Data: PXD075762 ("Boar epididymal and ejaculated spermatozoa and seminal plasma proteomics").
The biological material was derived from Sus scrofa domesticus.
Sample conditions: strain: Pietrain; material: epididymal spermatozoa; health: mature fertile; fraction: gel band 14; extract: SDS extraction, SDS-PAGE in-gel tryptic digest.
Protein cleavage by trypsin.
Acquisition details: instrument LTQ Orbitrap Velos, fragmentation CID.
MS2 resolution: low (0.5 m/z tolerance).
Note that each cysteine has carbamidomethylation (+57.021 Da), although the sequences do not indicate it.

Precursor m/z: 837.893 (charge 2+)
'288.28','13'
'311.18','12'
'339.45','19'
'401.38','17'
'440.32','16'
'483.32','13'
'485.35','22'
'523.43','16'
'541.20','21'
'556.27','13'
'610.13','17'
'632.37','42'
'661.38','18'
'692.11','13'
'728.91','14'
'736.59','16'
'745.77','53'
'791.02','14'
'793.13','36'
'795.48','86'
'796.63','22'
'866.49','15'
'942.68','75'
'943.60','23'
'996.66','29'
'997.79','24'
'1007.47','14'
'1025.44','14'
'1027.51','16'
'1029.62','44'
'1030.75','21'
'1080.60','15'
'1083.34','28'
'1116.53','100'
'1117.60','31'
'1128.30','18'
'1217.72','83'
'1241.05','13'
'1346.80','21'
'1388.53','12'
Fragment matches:
y2: 288.28
y3: 401.38
y5: 632.37
y6: 795.48
y7: 942.68
y8: 1029.62
y9: 1116.53
y10: 1217.72
y11: 1346.80
b4-H2O: 311.18
b5-H2O: 440.32
b6-H2O: 541.20
b10-H2O: 1025.44
y6 isotope: 796.63
y7 isotope: 943.60
y8 isotope: 1030.75
y9 isotope: 1117.60
Peptide call: EAGAETSSFYCALLR, 99%
Residues whose order the peaks leave open: E1-A4, C11-A12, L14-R15